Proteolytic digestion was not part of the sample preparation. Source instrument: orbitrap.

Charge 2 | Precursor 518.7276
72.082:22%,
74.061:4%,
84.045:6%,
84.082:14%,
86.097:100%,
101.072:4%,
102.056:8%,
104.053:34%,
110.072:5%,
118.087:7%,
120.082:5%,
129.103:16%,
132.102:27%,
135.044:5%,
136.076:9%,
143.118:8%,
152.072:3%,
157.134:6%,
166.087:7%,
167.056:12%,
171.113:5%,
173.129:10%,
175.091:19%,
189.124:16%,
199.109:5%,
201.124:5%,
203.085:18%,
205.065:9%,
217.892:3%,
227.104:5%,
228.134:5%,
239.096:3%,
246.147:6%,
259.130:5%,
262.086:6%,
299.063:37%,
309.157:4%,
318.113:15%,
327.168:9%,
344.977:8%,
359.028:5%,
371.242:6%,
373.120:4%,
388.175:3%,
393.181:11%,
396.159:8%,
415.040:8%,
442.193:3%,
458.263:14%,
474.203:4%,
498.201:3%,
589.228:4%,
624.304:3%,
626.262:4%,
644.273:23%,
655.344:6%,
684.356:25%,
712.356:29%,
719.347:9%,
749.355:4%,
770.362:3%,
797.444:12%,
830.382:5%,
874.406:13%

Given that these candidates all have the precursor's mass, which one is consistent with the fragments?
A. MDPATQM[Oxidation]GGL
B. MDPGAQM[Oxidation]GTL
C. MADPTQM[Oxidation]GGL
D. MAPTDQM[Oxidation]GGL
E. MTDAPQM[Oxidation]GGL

C fits best.

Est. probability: 0.99
Fragment assignments: 86.097 is Imm-L/I, 104.053 is Imm-M, 132.102 is y1, 644.273 is b6, 175.091 is a2, 203.085 is b2, 189.124 is y2, 318.113 is b3, 393.181 is y4, 205.065 is M[Oxidation]G internal, 719.347 is y7, 327.168 is PTQ internal, 246.147 is y3, 84.045 is Imm-Q-NH3, 262.086 is M[Oxidation]GG internal, 655.344 is y7-CH4SO, 199.109 is PT internal, 228.134 is y3-H2O, 171.113 is y2-H2O, 309.157 is PTQ-H2O internal, 626.262 is b6-H2O, 101.072 is Imm-Q, 474.203 is PTQM[Oxidation] internal, 74.061 is Imm-T, 498.201 is b5-H2O, 442.193 is DPTQ internal